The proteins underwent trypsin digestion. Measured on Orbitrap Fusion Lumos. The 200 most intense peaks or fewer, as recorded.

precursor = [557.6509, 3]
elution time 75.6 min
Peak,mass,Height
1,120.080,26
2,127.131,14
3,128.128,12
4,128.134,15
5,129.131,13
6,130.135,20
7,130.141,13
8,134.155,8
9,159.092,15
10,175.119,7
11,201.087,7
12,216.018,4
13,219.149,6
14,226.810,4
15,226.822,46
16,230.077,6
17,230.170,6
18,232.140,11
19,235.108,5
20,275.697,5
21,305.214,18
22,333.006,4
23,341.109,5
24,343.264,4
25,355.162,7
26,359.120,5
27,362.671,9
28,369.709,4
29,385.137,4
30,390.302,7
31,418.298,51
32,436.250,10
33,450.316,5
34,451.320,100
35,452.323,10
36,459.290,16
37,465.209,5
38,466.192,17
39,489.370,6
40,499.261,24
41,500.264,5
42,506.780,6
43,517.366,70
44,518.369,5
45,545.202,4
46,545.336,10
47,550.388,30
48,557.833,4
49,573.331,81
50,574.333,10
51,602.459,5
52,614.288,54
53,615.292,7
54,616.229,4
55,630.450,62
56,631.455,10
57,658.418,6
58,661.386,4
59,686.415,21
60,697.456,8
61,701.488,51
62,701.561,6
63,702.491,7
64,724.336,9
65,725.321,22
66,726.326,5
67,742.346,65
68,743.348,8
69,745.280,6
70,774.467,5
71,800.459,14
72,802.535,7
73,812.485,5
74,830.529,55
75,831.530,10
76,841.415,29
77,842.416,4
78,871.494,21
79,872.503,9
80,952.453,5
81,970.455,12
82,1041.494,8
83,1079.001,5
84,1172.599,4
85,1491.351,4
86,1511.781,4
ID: [TMTpro]-IVLAEVQDN[Ammonia-loss]GIGR, 0.70 / none of these, 0.30
Neutral mass: 1669.931 Da
Matched peaks: 127.131 [tag reporter], 128.128 [tag reporter], 128.134 [tag reporter], 129.131 [tag reporter], 130.135 [tag reporter], 130.141 [tag reporter], 134.155 [tag reporter], 175.119 [y(1)], 201.087 [int(AE)], 232.140 [y(2)], 305.214 [tag ion], 341.109 [int(QDN[Ammonia-loss])], 362.671 [y(7)-18(2+)], 390.302 [a(1)], 418.298 [b(1)], 489.370 [a(2)], 499.261 [y(5)], 500.264 [y(5) M+1], 517.366 [b(2)], 518.369 [b(2) M+1], 602.459 [a(3)], 614.288 [y(6)], 615.292 [y(6) M+1], 630.450 [b(3)], 631.455 [b(3) M+1], 701.488 [b(4)], 702.491 [b(4) M+1], 724.336 [y(7)-18], 725.321 [y(7)-17], 726.326 [y(7)-17 M+1], 742.346 [y(7)], 743.348 [y(7) M+1], 802.535 [a(5)], 830.529 [b(5)], 831.530 [b(5) M+1], 841.415 [y(8)], 842.416 [y(8) M+1], 952.453 [y(9)-18], 970.455 [y(9)], 1041.494 [y(10)]